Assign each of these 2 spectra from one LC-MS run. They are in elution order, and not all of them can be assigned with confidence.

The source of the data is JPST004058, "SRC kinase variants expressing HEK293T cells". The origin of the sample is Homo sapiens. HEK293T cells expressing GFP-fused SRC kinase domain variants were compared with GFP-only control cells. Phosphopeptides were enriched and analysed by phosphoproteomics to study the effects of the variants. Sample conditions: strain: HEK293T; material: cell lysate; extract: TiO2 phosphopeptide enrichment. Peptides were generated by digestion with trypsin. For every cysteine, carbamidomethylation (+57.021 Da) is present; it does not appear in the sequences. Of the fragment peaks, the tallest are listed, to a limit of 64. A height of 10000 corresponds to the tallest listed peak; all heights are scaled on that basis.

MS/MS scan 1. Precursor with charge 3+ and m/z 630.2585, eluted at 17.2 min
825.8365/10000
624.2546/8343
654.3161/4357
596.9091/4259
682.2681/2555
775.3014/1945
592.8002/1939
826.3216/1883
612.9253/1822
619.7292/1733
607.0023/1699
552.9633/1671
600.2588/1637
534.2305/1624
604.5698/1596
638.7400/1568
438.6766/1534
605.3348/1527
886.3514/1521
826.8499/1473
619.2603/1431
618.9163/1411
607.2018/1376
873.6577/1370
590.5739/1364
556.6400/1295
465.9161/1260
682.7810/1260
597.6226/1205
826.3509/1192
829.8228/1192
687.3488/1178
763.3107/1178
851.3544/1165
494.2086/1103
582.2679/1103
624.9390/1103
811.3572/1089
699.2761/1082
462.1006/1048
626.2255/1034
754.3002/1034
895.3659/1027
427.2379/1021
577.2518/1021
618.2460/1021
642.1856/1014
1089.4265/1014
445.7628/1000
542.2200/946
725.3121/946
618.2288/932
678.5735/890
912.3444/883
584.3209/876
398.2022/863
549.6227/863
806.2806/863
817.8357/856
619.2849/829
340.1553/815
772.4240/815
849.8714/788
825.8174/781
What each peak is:
895.3659	y7
618.2288	y9 2+
682.2681	y10 2+
775.3014	y12 2+
825.8365	y13 2+
340.1553	b3
654.3161	b6
763.3107	b12 2+
754.3002	b12-H2O 2+
624.2546	precursor-H2O 3+
Sequence: THTGEKPY(ph)ECLECGK (weak, 50%); THTGEKPY(ph)ECIECGK (very weak, 5%)
The sequence fits with Ile and with Leu.

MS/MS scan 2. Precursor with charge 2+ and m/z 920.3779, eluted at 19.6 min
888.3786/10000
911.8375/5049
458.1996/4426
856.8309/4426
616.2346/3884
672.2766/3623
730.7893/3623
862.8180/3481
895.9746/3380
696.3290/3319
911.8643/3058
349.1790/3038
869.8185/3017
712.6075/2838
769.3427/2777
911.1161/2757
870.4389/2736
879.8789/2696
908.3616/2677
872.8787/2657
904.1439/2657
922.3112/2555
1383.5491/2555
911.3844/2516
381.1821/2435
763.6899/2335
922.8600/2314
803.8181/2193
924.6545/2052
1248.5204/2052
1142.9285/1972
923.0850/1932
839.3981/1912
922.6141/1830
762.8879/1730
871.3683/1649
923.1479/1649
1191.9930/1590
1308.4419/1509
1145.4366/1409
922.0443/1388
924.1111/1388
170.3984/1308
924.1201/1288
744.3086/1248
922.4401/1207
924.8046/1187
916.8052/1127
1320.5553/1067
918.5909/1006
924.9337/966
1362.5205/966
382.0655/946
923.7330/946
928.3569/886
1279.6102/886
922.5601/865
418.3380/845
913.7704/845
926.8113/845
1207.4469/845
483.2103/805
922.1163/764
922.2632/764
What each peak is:
381.1821	y3
696.3290	y6
458.1996	b4
616.2346	b10 2+
803.8181	b13 2+
888.3786	precursor-CH4SO 2+
911.3844	precursor-H2O 2+
911.8643	precursor-NH3 2+
Sequence: GREDES(ph)YNISEVM(ox)SK (weak, 50%); GREDESY(ph)NISEVM(ox)SK (weak, 40%)
The peaks do not settle the modification site.